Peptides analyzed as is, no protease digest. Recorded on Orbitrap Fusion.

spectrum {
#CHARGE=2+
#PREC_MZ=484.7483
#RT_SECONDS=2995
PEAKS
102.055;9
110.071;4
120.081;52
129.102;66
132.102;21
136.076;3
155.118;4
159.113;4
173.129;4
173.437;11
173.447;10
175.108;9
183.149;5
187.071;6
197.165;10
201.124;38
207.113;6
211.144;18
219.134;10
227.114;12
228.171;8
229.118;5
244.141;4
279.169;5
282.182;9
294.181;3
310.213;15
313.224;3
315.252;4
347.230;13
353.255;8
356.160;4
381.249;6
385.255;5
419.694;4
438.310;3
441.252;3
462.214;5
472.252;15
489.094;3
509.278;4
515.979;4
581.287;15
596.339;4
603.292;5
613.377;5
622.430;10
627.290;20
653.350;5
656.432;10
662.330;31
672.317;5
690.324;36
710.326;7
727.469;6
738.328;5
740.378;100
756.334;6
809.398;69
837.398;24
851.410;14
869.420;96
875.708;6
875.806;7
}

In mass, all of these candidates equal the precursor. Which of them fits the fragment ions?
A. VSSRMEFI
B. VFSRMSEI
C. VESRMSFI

The peptide is VESRMSFI (C). b and y ions matched to peaks: 5 for A, 3 for B and 10 for C.

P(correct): 0.99
Fragment ions: 132.102 -> y1, 279.169 -> y2, 653.350 -> y5, 740.378 -> y6, 869.420 -> y7, 229.118 -> b2, 472.252 -> b4, 603.292 -> b5, 690.324 -> b6, 837.398 -> b7, 851.410 -> y7-H2O, 672.317 -> b6-H2O, 201.124 -> a2, 662.330 -> a6, 809.398 -> a7, 244.141 -> int. SR, 462.214 -> int. SRMS, 102.055 -> Imm-E, 120.081 -> Imm-F